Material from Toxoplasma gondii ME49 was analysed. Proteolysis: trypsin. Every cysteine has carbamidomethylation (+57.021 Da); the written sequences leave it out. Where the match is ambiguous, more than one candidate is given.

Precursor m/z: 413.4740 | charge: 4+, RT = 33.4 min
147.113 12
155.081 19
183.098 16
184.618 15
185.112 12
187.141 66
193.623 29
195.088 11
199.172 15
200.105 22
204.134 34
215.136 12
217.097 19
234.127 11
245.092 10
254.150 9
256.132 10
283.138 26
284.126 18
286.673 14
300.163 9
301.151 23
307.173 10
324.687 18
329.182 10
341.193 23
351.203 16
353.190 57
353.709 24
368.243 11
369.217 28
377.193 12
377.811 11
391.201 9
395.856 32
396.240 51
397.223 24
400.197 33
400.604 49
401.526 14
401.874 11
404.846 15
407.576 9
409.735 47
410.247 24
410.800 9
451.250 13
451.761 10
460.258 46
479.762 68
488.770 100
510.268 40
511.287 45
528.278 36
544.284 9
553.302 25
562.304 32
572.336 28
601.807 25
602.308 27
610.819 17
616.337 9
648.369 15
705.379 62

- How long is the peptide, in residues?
  16 residues long.

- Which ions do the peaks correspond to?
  {"147.113": "y(1)", "195.088": "internal GH", "200.105": "b(2)", "204.134": "y(2)", "283.138": "b(3)-18", "284.126": "b(3)-17", "301.151": "b(3)", "307.173": "y(9)^3", "329.182": "internal TIN", "341.193": "y(3)", "353.190": "y(7)^2", "409.735": "y(8)^2", "451.250": "y(9)-18^2", "460.258": "y(9)^2", "479.762": "y(10)-18^2", "488.770": "y(10)^2", "510.268": "b(5)-18", "528.278": "b(5)", "553.302": "y(11)-18^2", "562.304": "y(11)^2", "705.379": "y(7)"}

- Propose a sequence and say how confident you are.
  1) QATINFGTIGHVAHGK 0.99

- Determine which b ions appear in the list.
  b2, b3 and b5.

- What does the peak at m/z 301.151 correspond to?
  The annotation at m/z 301.151 is b(3), which stands for the first 3 residues (QAT), charge 1+.

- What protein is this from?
  protein-synthesizing GTPase (TGME49_235970, A0A125YRD3), residues 33 to 48.